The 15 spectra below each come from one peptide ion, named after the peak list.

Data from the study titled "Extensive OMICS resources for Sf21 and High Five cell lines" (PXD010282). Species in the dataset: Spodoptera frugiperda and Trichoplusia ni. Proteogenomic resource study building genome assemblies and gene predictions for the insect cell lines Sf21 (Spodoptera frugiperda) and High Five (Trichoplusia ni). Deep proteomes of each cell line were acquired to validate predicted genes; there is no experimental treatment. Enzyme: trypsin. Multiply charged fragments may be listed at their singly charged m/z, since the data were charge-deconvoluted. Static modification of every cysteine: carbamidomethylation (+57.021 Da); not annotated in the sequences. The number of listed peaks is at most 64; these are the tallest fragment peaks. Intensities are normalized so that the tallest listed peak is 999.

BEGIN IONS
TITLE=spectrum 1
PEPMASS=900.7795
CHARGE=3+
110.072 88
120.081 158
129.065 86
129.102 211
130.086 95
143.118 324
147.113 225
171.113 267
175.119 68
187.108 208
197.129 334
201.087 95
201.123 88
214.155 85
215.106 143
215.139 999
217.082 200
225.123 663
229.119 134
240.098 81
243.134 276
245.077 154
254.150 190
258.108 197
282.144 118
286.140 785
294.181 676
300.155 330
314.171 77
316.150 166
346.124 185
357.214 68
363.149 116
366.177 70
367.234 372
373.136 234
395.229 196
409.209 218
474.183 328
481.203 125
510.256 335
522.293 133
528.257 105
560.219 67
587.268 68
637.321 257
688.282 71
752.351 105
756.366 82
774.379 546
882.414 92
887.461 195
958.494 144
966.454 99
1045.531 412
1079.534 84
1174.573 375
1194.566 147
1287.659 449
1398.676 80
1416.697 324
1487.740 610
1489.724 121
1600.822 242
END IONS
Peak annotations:
ion	m/z
y1 +K	147.113
y2 +F	294.181
y3 +D	409.209
y4 +I	522.293
y5 +D	637.321
y6 +H	774.379
y7 +I	887.461
y8 +A	958.494
y9 +S	1045.531
y10 +E	1174.573
y11 +L	1287.659
y12 +E	1416.697
y13 +A	1487.740
y14 +I	1600.822
b2 +EL	243.134
b3 +G	300.155
y1-H2O	129.102
y1-NH3	130.086
y6-H2O	756.366
b2-H2O	225.123
b3-H2O	282.144
b4-H2O	395.229
b5-H2O	510.256
a2	215.139
internal LG-CO	143.118
internal LG	171.113
internal AE	201.087
internal VT	201.123
internal TD	217.082
internal LD	229.119
internal EQ-H2O	240.098
internal DE	245.077
internal EQ	258.108
internal GLD	286.140
internal IAE	314.171
internal DVT	316.150
internal TDE	346.124
internal IHD	366.177
internal DEQ	373.136
internal TDEQ	474.183
internal HDID	481.203
immonium H	110.072
immonium F	120.081
Matches:
  ELGLDVTDEQIAELESAIHDIDFK: 0.99
PTMs: none | Matched intensity: 81% | Measured neutral mass: 2699.317 Da

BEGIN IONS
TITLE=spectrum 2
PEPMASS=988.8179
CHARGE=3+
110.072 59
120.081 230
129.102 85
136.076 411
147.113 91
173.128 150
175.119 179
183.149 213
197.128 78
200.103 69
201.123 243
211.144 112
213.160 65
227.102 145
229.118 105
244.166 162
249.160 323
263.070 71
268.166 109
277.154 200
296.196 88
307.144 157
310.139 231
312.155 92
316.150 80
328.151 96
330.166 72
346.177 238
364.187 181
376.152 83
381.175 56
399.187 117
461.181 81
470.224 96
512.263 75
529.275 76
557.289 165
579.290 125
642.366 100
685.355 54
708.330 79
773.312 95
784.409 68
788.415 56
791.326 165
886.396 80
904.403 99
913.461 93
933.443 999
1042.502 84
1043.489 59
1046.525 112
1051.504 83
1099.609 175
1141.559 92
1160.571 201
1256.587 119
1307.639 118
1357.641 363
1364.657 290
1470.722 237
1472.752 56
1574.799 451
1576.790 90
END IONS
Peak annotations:
ion	m/z
y1 +K	147.113
y2 +C	307.144
y4 +HI	557.289
y5 +Q	685.355
y6 +V	784.409
y7 +E	913.461
y8 +E	1042.502
y9 +V	1141.559
y10 +D	1256.587
y11 +T	1357.641
y12 +I	1470.722
b2 +LY	277.154
b3 +S	364.187
y1-H2O	129.102
b3-H2O	346.177
b7-H2O	788.415
a2	249.160
internal SLE-H2O	312.155
internal SLD	316.150
internal SLE	330.166
internal SCNV	461.181
immonium H	110.072
immonium Y	136.076
Matches:
  LYSLESLDLSCNVITDVEEVQHICK: 0.99
PTMs: only the fixed ones | Matched intensity: 35% | Measured neutral mass: 2963.432 Da

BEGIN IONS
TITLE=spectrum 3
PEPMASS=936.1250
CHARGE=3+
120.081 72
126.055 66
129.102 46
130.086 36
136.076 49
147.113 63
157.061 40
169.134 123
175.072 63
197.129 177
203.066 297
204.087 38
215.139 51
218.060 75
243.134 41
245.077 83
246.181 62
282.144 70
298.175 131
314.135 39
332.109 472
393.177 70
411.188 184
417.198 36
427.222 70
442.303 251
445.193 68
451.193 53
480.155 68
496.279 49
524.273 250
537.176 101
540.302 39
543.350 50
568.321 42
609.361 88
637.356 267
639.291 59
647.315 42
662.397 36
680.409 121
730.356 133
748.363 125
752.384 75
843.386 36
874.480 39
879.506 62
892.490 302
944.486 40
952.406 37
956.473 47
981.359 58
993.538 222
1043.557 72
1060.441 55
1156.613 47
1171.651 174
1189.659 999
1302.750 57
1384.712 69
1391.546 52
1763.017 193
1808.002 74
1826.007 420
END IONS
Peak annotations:
ion	m/z
y1 +K	147.113
y2 +V	246.181
y4 +PV	442.303
y5 +T	543.350
y6 +H	680.409
y8 +PD	892.490
y9 +T	993.538
y11 +PV	1189.659
y12 +I	1302.750
y17	1826.007
b2 +SD	203.066
b3 +E	332.109
b4 +I	445.193
b9	981.359
b13	1391.546
y1-H2O	129.102
y1-NH3	130.086
y6-H2O	662.397
y8-H2O	874.480
y11-H2O	1171.651
y17-H2O	1808.002
a2	175.072
a4	417.198
internal PV-CO	169.134
internal PV	197.129
internal EI-CO	215.139
internal GC	218.060
internal EI	243.134
internal DE	245.077
internal PPS	282.144
internal PVT	298.175
internal PSE	314.135
internal PPSE	411.188
internal PSEL	427.222
internal TPDH	451.193
internal CGFD	480.155
internal PPSEL	524.273
internal PSELI	540.302
internal PPSELI	637.356
internal PVTPDH	647.315
immonium F	120.081
Matches:
  SDEIGCGFDPPSELIPVTPDHTPVVK: 0.99
PTMs: only the fixed ones | Matched intensity: 79% | Measured neutral mass: 2805.353 Da

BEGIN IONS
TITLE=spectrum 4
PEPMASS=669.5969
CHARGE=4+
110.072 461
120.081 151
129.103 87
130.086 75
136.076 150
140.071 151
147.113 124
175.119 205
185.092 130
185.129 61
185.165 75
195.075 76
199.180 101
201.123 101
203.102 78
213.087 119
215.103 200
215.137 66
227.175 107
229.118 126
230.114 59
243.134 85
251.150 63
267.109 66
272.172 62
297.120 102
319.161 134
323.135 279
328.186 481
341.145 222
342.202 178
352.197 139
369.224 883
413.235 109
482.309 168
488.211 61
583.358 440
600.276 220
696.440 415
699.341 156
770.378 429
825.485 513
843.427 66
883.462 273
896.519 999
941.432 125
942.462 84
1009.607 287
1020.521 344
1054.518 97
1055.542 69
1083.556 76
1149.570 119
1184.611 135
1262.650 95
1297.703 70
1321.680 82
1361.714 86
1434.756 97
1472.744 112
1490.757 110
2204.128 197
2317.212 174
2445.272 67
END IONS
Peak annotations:
ion	m/z
y1 +K	147.113
y3 +GD	319.161
y6 +SGH	600.276
y7 +V	699.341
y8 +A	770.378
y9 +L	883.462
y10 +H	1020.521
y11 +E	1149.570
y12 +I	1262.650
y13 +V	1361.714
y14 +E	1490.757
y20	2204.128
y21 +L	2317.212
y22 +Q	2445.272
y1-H2O	129.103
y1-NH3	130.086
y14-H2O	1472.744
b2-H2O	213.087
b3-H2O	341.145
b8-H2O	941.432
b9-H2O	1054.518
a2	203.102
internal DLL	342.202
internal TDRD	488.211
immonium H	110.072
Matches:
  ETQLTDRDLLEVIEHLAVSGHGDK: 0.99
PTMs: none | Matched intensity: 35% | Measured neutral mass: 2674.358 Da

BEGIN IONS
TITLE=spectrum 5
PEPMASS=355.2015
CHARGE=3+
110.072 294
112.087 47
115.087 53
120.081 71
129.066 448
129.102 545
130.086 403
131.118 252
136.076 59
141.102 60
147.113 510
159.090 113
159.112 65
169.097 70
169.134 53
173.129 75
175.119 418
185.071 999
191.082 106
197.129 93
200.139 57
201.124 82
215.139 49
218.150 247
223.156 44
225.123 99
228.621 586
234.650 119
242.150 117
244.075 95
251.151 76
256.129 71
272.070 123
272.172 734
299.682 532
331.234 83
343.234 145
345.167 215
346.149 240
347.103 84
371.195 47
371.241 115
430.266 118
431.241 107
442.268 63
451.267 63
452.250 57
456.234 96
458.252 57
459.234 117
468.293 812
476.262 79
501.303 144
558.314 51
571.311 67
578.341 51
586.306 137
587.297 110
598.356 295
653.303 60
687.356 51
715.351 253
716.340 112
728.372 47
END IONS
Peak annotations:
ion	m/z
y1 +K	147.113
y2 +A	218.150
y3 +L	331.234
b4	476.262
y1-H2O	129.102
y1-NH3	130.086
y2-H2O	200.139
y2-NH3	201.124
y4-H2O	442.268
y5-NH3	571.311
b3-H2O	345.167
b3-NH3	346.149
b4-H2O	458.252
b4-NH3	459.234
b5-H2O	586.306
b5-NH3	587.297
b6-H2O	715.351
b6-NH3	716.340
internal LQE	371.195
immonium H	110.072
Matches:
  QPHLQELAK: 0.99
PTMs: none | Matched intensity: 32% | Protein match: Tyrosine--tRNA ligase (LOC126913064, A0A2H1V1Y3) | Location: 330-338 | Measured neutral mass: 1062.583 Da

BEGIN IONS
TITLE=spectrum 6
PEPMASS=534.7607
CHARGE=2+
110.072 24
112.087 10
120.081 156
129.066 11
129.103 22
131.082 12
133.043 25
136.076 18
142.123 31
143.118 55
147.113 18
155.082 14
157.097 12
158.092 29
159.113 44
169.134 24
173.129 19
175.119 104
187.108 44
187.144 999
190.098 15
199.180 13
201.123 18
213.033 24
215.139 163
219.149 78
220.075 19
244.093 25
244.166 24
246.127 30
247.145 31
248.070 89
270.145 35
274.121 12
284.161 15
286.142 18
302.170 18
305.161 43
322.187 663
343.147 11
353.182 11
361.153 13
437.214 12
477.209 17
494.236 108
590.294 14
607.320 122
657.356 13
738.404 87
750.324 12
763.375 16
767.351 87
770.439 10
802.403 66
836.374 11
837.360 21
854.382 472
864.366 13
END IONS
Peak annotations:
ion	m/z
y1 +R	175.119
y2 +F	322.187
y3 +D	437.214
y4 +G	494.236
y5 +L	607.320
y6 +C	767.351
y7 +S	854.382
b2 +TL	215.139
b3 +S	302.170
y1-NH3	158.092
y2-NH3	305.161
y4-NH3	477.209
y5-NH3	590.294
y6-NH3	750.324
y7-H2O	836.374
y7-NH3	837.360
b3-H2O	284.161
a2	187.144
internal LS-CO	173.129
internal LS	201.123
internal SC-CO	220.075
internal CL-CO	246.127
internal SC	248.070
internal CL	274.121
internal LGD	286.142
internal LSC	361.153
immonium R-NH3	112.087
immonium F	120.081
immonium C(cam)	133.043
Matches:
  TLSCLGDFR: 0.99
PTMs: only the fixed ones | Matched intensity: 81% | Measured neutral mass: 1067.507 Da

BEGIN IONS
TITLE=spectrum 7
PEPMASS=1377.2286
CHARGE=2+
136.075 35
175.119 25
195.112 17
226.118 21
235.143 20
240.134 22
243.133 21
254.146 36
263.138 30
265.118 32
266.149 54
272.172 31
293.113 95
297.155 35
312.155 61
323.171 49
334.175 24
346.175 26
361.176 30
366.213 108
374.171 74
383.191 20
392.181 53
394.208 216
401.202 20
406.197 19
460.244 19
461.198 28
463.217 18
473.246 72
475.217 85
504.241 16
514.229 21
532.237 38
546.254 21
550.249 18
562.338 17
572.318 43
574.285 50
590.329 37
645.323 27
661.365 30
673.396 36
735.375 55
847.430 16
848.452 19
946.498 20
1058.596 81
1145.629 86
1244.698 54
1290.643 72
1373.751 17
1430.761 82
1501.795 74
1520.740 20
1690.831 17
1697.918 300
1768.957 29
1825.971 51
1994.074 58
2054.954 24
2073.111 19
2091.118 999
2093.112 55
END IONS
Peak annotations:
ion	m/z
y1 +R	175.119
y2 +P	272.172
y5 +GGS	473.246
y6 +V	572.318
y7 +Y	735.375
y10 +PLL	1058.596
y11 +S	1145.629
y12 +V	1244.698
y13 +E	1373.751
y14 +G	1430.761
y15 +A	1501.795
y17 +PV	1697.918
y18 +A	1768.957
y19 +G	1825.971
y21 +PA	1994.074
y22 +P	2091.118
b2 +EY	293.113
b3 +V	392.181
b4 +A	463.217
b5 +S	550.249
y22-H2O	2073.111
b3-H2O	374.171
b5-H2O	532.237
b6-H2O	645.323
a2	265.118
internal PP	195.112
internal PAG	226.118
internal YV-CO	235.143
internal YV	263.138
internal PPA	266.149
internal PAGA	297.155
internal PPAG	323.171
internal YVA	334.175
internal PPAGA	394.208
immonium Y	136.075
Matches:
  EYVASLPPAGAPVAGEVSPLLYVGGSPR: 0.99
PTMs: none | Matched intensity: 75% | Measured neutral mass: 2752.443 Da

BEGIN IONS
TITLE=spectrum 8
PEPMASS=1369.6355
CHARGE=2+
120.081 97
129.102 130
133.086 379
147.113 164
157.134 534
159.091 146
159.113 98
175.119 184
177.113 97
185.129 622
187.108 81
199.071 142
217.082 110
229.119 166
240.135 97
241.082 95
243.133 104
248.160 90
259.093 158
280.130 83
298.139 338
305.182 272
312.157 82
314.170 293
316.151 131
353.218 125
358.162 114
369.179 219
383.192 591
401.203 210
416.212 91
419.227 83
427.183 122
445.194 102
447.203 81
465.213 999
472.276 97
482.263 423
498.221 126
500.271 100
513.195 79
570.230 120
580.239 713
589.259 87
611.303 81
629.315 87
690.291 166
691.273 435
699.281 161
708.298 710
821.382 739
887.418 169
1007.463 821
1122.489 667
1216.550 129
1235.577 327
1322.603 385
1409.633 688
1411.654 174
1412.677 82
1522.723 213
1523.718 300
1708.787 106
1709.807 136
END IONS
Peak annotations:
ion	m/z
y1 +K	147.113
y2 +T	248.160
y3 +G	305.182
y4 +C	465.213
y5 +D	580.239
y6 +Q	708.298
y7 +L	821.382
y8 +W	1007.463
y9 +D	1122.489
y10 +L	1235.577
y11 +S	1322.603
y12 +S	1409.633
y13 +L	1522.723
y14 +W	1708.787
b2 +AI	185.129
b3 +E	314.170
b4 +S	401.203
b5 +V	500.271
b6 +E	629.315
b11	1216.550
y1-H2O	129.102
y4-H2O	447.203
y6-H2O	690.291
y6-NH3	691.273
b4-H2O	383.192
b5-H2O	482.263
b6-H2O	611.303
a2	157.134
a5	472.276
internal SV-CO	159.113
internal SV	187.108
internal ES-H2O	199.071
internal ES	217.082
internal VE	229.119
internal EE-H2O	241.082
internal IE	243.133
internal EE	259.093
internal ESV-H2O	298.139
internal ESV	316.151
internal VEE	358.162
internal ESVE	445.194
immonium W	159.091
y13 13C	1523.718
Matches:
  AIESVEEGSQWLSSLDWLQDCGTK: 0.99
PTMs: only the fixed ones | Matched intensity: 82% | Measured neutral mass: 2737.256 Da

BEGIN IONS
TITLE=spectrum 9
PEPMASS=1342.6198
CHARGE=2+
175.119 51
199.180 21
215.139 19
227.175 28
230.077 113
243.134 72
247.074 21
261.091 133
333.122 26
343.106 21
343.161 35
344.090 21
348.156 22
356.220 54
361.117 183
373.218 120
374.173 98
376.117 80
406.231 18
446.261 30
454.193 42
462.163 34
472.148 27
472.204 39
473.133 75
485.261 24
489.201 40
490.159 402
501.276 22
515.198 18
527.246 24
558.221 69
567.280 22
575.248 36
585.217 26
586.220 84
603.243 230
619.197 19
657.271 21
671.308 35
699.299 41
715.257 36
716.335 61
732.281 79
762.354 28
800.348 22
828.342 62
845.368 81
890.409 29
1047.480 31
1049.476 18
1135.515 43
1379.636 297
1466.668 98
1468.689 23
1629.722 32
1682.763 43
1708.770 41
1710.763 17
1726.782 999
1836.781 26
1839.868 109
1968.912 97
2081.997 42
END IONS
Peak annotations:
ion	m/z
y1 +R	175.119
y3 +PT	373.218
y4 +Q	501.276
y6 +CT	762.354
y7 +Q	890.409
y10 +SGT	1135.515
y12 +PF	1379.636
y13 +S	1466.668
y14 +Y	1629.722
y15 +P	1726.782
y16 +L	1839.868
y17 +E	1968.912
y18 +I	2081.997
b2 +ND	230.077
b3 +M	361.117
b4 +E	490.159
b5 +I	603.243
b7 +IE	845.368
y15-H2O	1708.770
b3-H2O	343.106
b3-NH3	344.090
b4-H2O	472.148
b4-NH3	473.133
b5-NH3	586.220
b6-NH3	699.299
b7-NH3	828.342
a3	333.122
a4	462.163
a5	575.248
internal II-CO	199.180
internal EI-CO	215.139
internal II	227.175
internal EI	243.134
internal DM	247.074
internal ME	261.091
internal PYS	348.156
internal EII	356.220
internal MEI	374.173
internal DME	376.117
internal EIIE	485.261
internal DMEI	489.201
Matches:
  NDMEIIELPYSPFSGTQCTQPTR: 0.99
PTMs: only the fixed ones | Matched intensity: 84% | Measured neutral mass: 2683.225 Da

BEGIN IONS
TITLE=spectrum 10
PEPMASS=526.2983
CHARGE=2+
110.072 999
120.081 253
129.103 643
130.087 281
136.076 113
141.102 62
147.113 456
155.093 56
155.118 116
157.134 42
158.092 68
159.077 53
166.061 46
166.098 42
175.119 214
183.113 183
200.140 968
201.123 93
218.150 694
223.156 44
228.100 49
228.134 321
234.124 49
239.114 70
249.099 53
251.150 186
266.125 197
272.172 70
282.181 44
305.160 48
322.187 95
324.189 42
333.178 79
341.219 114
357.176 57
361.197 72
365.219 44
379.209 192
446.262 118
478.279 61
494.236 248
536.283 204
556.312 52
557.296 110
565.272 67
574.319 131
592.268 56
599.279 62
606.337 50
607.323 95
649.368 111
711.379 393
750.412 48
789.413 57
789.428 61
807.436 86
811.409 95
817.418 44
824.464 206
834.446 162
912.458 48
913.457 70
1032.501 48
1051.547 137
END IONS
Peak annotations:
ion	m/z
y1 +K	147.113
y2 +A	218.150
y3 +D	333.178
y4 +L	446.262
y5 +Q	574.319
y6 +H	711.379
y7 +L	824.464
b2 +NL	228.134
b3 +L	341.219
b4 +H	478.279
b5 +Q	606.337
b7 +LD	834.446
y1-H2O	129.103
y1-NH3	130.087
y2-NH3	201.123
y5-H2O	556.312
y5-NH3	557.296
y7-NH3	807.436
b3-NH3	324.189
b7-NH3	817.418
a2	200.140
internal LH-CO	223.156
internal LH	251.150
internal HQ	266.125
internal QLD	357.176
internal LHQ	379.209
internal HQLD	494.236
immonium H	110.072
Matches:
  NLLHQLDAK: 0.99
PTMs: none | Matched intensity: 70% | Measured neutral mass: 1050.582 Da

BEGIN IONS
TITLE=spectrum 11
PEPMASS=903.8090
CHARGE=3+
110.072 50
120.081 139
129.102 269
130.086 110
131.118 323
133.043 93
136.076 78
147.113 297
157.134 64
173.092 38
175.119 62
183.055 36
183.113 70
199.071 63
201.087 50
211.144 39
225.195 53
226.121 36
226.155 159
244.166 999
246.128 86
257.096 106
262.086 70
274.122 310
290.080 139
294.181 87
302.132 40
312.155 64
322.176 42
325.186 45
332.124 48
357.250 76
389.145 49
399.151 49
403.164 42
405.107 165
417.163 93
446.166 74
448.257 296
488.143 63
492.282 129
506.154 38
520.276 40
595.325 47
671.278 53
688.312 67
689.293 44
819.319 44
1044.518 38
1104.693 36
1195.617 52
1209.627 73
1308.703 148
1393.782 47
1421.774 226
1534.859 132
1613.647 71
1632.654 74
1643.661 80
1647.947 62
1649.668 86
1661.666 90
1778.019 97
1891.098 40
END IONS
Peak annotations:
ion	m/z
y1 +K	147.113
y2 +P	244.166
y3 +I	357.250
y16	1778.019
y17 +I	1891.098
b2 +IC	274.122
b3 +E	403.164
b7	819.319
y1-H2O	129.102
y1-NH3	130.086
y2-H2O	226.155
a2	246.128
internal PLN	325.186
internal CED	405.107
internal EDTA	417.163
internal CEDT	506.154
immonium C(cam)	133.043
Matches:
  ICEDTAEILDSDALNRPLNVLIPK: 0.90
PTMs: only the fixed ones | Matched intensity: 44% | Measured neutral mass: 2708.405 Da

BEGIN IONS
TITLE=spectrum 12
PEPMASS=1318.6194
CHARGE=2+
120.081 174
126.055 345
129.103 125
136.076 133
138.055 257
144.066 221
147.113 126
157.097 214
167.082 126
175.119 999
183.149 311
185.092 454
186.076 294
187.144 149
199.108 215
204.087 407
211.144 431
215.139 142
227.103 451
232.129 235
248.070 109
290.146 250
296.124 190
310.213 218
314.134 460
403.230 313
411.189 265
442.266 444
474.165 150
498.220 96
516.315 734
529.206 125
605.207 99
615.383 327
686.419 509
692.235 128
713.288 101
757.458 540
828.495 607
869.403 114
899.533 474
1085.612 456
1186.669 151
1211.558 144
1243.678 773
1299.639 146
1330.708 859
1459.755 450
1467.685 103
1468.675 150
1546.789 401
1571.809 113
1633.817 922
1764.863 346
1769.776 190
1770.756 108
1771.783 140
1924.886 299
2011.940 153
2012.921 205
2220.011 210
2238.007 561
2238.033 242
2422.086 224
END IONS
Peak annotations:
ion	m/z
y1 +R	175.119
y2 +D	290.146
y3 +L	403.230
y4 +L	516.315
y5 +V	615.383
y6 +A	686.419
y7 +A	757.458
y8 +A	828.495
y9 +A	899.533
y10 +W	1085.612
y11 +T	1186.669
y12 +G	1243.678
y13 +S	1330.708
y14 +E	1459.755
y15 +S	1546.789
y16 +S	1633.817
y17 +M	1764.863
y18 +C	1924.886
y19 +S	2011.940
y21 +PE	2238.007
y23 +PS	2422.086
y23++	1211.558
b2 +LT	215.139
y21-H2O	2220.011
a2	187.144
internal PS-CO	157.097
internal PS-H2O	167.082
internal PS	185.092
internal TP	199.108
internal PE	227.103
internal SC	248.070
internal SPE-H2O	296.124
internal SPE	314.134
internal PSPE	411.189
internal PESC	474.165
internal PSPES	498.220
internal PESCM	605.207
internal PESCMS	692.235
Matches:
  LTPSPESCMSSESGTWAAAAVLLDR: 0.99
PTMs: only the fixed ones | Matched intensity: 72% | Protein match: SFRICE_014856 (SFRICE_014856, A0A2H1WEZ3) | Location: 336-360 | Measured neutral mass: 2635.224 Da

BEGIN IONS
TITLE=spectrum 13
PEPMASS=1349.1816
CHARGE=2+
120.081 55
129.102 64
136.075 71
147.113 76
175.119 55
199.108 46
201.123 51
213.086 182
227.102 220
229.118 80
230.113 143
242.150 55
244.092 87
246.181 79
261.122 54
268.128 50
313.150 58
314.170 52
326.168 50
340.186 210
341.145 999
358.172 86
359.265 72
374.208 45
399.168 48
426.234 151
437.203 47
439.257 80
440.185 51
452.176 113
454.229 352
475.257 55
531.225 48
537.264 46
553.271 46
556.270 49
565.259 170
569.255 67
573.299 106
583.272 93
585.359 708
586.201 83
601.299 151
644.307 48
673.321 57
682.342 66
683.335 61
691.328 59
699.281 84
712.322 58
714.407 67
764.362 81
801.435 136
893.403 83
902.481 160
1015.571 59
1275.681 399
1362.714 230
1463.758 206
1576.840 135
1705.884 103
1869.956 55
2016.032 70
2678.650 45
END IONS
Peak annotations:
ion	m/z
y1 +K	147.113
y2 +V	246.181
y3 +I	359.265
y5 +PE	585.359
y6 +E	714.407
y7 +S	801.435
y8 +T	902.481
y9 +L	1015.571
y11 +PY	1275.681
y12 +S	1362.714
y13 +T	1463.758
y14 +L	1576.840
y15 +E	1705.884
y17 +FY	2016.032
b2 +VE	229.118
b3 +P	326.168
b5 +DQ	569.255
b6 +I	682.342
y1-H2O	129.102
a2	201.123
internal PEI	340.186
internal PDQ	341.145
internal PYL	374.208
internal PEIV	439.257
internal PDQI	454.229
internal PYLT	475.257
internal PDQIF	601.299
internal PYLTSE	691.328
internal PDQIFY	764.362
immonium F	120.081
immonium Y	136.075
Matches:
  VEPDQIFYELTSPYLTSEPEIVK: 0.99
PTMs: none | Matched intensity: 66% | Measured neutral mass: 2696.349 Da

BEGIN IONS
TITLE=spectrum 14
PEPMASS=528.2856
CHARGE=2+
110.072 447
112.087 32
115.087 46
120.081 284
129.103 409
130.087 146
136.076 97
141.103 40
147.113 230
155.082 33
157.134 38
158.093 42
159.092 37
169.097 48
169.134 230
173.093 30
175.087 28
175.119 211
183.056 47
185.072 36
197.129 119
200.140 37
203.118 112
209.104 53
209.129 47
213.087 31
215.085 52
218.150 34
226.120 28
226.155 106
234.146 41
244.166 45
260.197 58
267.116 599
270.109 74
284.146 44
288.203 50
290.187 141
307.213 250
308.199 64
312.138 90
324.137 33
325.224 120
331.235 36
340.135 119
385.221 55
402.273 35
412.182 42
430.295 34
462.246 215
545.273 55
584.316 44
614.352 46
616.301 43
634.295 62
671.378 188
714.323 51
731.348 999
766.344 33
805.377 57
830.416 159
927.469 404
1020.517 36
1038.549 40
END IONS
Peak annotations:
ion	m/z
y1 +R	175.119
y3 +TW	462.246
y5 +GD	634.295
y6 +P	731.348
y7 +V	830.416
y8 +P	927.469
b2 +KP	226.155
b3 +V	325.224
y1-NH3	158.093
y6-NH3	714.323
b2-NH3	209.129
b3-H2O	307.213
b3-NH3	308.199
internal PGD	270.109
immonium R-NH3	112.087
immonium W	159.092
Matches:
  KPVPGDTWR: 0.99
PTMs: none | Matched intensity: 38% | Measured neutral mass: 1054.557 Da

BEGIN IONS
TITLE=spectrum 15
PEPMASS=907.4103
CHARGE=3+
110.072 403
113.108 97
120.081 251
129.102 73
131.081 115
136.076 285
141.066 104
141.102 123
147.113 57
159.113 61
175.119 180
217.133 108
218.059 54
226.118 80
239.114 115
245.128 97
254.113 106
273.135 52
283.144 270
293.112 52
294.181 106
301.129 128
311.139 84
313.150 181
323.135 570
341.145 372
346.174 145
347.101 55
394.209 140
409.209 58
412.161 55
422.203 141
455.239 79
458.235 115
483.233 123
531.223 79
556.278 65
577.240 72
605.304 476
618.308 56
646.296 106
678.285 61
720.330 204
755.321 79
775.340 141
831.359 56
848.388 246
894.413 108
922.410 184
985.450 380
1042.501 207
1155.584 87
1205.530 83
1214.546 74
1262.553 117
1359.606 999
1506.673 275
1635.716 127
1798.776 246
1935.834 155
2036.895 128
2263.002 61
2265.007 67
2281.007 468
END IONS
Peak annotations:
ion	m/z
y1 +R	175.119
y4 +GPE	458.235
y5 +F	605.304
y6 +D	720.330
y7 +Q	848.388
y8 +H	985.450
y10 +GY	1205.530
y11 +G	1262.553
y12 +P	1359.606
y13 +F	1506.673
y14 +E	1635.716
y15 +Y	1798.776
y16 +H	1935.834
y17 +T	2036.895
y19 +PF	2281.007
b3 +(-17.03)-QAA	254.113
b4 +S	341.145
b11	1214.546
b20	2263.002
y7-NH3	831.359
b4-H2O	323.135
b5-H2O	422.203
a3	226.118
a4	313.150
internal PF-CO	217.133
internal TH	239.114
internal PF	245.128
internal HY-CO	273.135
internal YE	293.112
internal HY	301.129
internal PFT	346.174
internal PFTH	483.233
internal THYE	531.223
internal HYEF	577.240
internal PFTHY	646.296
internal PFTHYE	775.340
immonium H	110.072
immonium F	120.081
immonium Y	136.076
Matches:
  (-17.03)-QAASVPFTHYEFPGGYHQDFGPER: 0.99
PTMs: cyclisation to pyroglutamate on the N-terminus | Matched intensity: 77% | Measured neutral mass: 2719.209 Da